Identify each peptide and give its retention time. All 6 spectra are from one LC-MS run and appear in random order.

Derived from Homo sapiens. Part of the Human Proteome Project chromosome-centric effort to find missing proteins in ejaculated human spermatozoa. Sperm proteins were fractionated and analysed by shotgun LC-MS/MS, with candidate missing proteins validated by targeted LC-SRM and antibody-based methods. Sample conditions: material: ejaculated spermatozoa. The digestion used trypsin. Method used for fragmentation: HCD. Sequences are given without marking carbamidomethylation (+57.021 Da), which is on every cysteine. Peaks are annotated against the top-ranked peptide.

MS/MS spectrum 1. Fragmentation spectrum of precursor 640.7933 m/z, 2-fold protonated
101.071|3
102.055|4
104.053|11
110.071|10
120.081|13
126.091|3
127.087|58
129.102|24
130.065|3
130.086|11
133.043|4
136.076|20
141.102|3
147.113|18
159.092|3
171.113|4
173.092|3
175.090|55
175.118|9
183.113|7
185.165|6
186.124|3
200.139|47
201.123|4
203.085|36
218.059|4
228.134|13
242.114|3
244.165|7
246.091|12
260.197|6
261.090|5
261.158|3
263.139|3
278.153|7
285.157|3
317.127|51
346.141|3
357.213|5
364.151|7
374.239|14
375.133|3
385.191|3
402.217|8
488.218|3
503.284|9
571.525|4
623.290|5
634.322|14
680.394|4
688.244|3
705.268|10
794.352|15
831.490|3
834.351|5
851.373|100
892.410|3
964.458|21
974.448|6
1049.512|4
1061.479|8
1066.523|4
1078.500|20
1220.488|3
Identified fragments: 147.113 -> y1; 260.197 -> y2; 374.239 -> y3; 503.284 -> y4; 634.322 -> y5; 794.352 -> y6; 851.373 -> y7; 964.458 -> y8; 1078.500 -> y9; 203.085 -> b2; 317.127 -> b3; 129.102 -> y1-18; 130.086 -> y1-17; 357.213 -> y3-17; 834.351 -> y7-17; 1061.479 -> y9-17; 175.090 -> a2; 171.113 -> int IG; 200.139 -> int NI-28; 218.059 -> int GC; 228.134 -> int NI; 246.091 -> int MN; 261.090 -> int ME; 285.157 -> int NIG; 375.133 -> int MEN; 488.218 -> int MENL; 102.055 -> imm(E); 104.053 -> imm(M); 133.043 -> imm(C(cam))
Candidate: AMNIGCMENLK
Confidence: 99%
RT: 229.8 min

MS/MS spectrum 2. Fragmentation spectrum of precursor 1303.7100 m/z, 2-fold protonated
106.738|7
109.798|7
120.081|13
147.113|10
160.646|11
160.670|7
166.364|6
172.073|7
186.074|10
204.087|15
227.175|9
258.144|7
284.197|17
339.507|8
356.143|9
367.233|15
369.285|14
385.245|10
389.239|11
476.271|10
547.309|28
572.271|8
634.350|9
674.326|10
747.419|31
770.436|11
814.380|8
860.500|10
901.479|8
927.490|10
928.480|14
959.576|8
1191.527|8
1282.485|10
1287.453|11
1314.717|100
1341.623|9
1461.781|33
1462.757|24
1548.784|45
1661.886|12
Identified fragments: 147.113 -> y1; 389.239 -> y3; 476.271 -> y4; 547.309 -> y5; 747.419 -> y7; 860.500 -> y8; 959.576 -> y9; 1314.717 -> y12; 1461.781 -> y13; 1661.886 -> y15; 227.175 -> b2; 284.197 -> b3; 258.144 -> y2-18; 927.490 -> b9-18; 928.480 -> b9-17; 172.073 -> int GN; 356.143 -> int PEE; 385.245 -> int LGLT; 120.081 -> imm(F)
Candidate: ILGLTGNEFLSFPEEVLSLASLEK
Confidence: 85%
RT: 486.1 min

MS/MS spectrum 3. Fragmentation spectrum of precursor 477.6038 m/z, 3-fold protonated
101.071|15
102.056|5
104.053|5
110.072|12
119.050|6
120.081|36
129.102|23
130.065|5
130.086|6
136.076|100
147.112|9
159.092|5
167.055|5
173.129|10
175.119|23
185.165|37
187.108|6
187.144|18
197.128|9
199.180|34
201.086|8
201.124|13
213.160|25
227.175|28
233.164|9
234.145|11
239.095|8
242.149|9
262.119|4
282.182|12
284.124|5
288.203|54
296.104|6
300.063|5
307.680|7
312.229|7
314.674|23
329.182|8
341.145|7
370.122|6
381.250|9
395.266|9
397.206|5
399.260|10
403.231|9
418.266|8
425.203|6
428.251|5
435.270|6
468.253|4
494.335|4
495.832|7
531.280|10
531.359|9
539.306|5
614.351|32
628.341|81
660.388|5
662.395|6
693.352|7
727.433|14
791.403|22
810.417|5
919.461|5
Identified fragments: 175.119 -> y1; 288.203 -> y2; 403.231 -> y3; 628.341 -> y5; 314.674 -> y5^2+; 791.403 -> y6; 919.461 -> y7; 213.160 -> b2; 312.229 -> b3; 399.260 -> b4; 381.250 -> b4-18; 494.335 -> b5-18; 185.165 -> a2; 173.129 -> int SL-28; 187.108 -> int VS; 201.124 -> int SL; 242.149 -> int LQ; 329.182 -> int SLQ; 341.145 -> int PQD; 428.251 -> int VSLQ; 101.071 -> imm(Q); 136.076 -> imm(Y)
Candidate: VIVSLQYPQDLR
Confidence: 99%
RT: 292.8 min

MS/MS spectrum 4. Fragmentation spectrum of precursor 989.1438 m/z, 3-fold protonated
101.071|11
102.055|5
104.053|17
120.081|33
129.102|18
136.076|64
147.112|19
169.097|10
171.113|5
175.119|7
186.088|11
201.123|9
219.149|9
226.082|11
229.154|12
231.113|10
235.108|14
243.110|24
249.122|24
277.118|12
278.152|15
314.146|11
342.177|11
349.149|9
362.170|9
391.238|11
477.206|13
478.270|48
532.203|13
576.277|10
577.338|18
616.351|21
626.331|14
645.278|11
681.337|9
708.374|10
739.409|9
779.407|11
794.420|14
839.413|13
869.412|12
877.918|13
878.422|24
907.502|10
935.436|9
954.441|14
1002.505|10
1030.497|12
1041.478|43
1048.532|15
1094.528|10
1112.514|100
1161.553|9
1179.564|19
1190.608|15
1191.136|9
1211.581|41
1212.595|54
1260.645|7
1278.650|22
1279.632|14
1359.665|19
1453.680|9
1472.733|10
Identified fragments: 147.112 -> y1; 278.152 -> y2; 391.238 -> y3; 478.270 -> y4; 577.338 -> y5; 708.374 -> y6; 839.413 -> y7; 954.441 -> y8; 1041.478 -> y9; 1112.514 -> y10; 1211.581 -> y11; 1453.680 -> y13; 277.118 -> b2; 878.422 -> b8; 935.436 -> b9; 1048.532 -> b10; 1179.564 -> b11; 1278.650 -> b12; 877.918 -> b16^2+; 129.102 -> y1-18; 532.203 -> b5-18; 645.278 -> b6-18; 1161.553 -> b11-18; 1260.645 -> b12-18; 869.412 -> b16-17^2+; 102.055 -> a1; 249.122 -> a2; 171.113 -> int GL; 186.088 -> int AN; 201.123 -> int SI; 235.108 -> int YA; 243.110 -> int NQ; 314.146 -> int ANQ; 342.177 -> int NQV; 349.149 -> int YAN; 477.206 -> int YANQ; 101.071 -> imm(Q); 104.053 -> imm(M); 120.081 -> imm(F); 136.076 -> imm(Y); 1212.595 -> y11 isotope
Candidate: EFADSISKGLMVYANQVASDMMVSLMK
Confidence: 99%
RT: 495.1 min

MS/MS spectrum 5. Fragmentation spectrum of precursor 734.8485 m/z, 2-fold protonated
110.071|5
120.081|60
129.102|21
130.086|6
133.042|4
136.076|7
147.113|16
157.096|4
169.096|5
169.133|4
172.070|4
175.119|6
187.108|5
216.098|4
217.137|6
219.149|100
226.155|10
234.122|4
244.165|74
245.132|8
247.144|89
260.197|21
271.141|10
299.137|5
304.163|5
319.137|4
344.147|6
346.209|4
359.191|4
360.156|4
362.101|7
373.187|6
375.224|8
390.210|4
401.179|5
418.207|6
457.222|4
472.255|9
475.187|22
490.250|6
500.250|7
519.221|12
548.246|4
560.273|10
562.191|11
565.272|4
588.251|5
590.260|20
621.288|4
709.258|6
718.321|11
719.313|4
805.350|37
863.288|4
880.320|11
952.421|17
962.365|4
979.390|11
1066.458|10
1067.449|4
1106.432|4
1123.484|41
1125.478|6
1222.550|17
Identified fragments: 147.113 -> y1; 244.165 -> y2; 359.191 -> y3; 519.221 -> y4; 590.260 -> y5; 718.321 -> y6; 805.350 -> y7; 952.421 -> y8; 1066.458 -> y9; 1123.484 -> y10; 1222.550 -> y11; 247.144 -> b2; 346.209 -> b3; 129.102 -> y1-18; 130.086 -> y1-17; 226.155 -> y2-18; 500.250 -> b5-17; 219.149 -> a2; 157.096 -> int VG; 172.070 -> int GN; 216.098 -> int SQ; 271.141 -> int VGN; 304.163 -> int FVG; 319.137 -> int GNF; 418.207 -> int FVGN; 120.081 -> imm(F); 133.042 -> imm(C(cam))
Candidate: VFVGNFSQACDPK
Confidence: 99%
RT: 208.4 min

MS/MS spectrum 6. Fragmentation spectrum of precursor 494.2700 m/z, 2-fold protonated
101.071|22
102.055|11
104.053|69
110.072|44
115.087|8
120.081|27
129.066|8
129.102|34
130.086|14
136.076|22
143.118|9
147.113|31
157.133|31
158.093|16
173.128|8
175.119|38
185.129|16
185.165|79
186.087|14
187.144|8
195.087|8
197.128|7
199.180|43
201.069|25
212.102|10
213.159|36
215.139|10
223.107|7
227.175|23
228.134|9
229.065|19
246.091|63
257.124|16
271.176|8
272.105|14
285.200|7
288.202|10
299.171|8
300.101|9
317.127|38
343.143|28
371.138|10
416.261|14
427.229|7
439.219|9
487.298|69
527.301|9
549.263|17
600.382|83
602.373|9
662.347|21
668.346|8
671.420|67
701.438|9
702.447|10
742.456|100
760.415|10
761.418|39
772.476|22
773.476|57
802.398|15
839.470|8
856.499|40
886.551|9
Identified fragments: 175.119 -> y1; 288.202 -> y2; 416.261 -> y3; 487.298 -> y4; 600.382 -> y5; 671.420 -> y6; 742.456 -> y7; 856.499 -> y8; 246.091 -> b2; 317.127 -> b3; 158.093 -> y1-17; 271.176 -> y2-17; 839.470 -> y8-17; 229.065 -> b2-17; 300.101 -> b3-17; 371.138 -> b4-17; 157.133 -> int AL-28; 185.129 -> int AL; 186.087 -> int NA; 257.124 -> int NAA; 101.071 -> imm(Q); 104.053 -> imm(M)
Candidate: MNAALAQLR
Confidence: 90%
RT: 179.7 min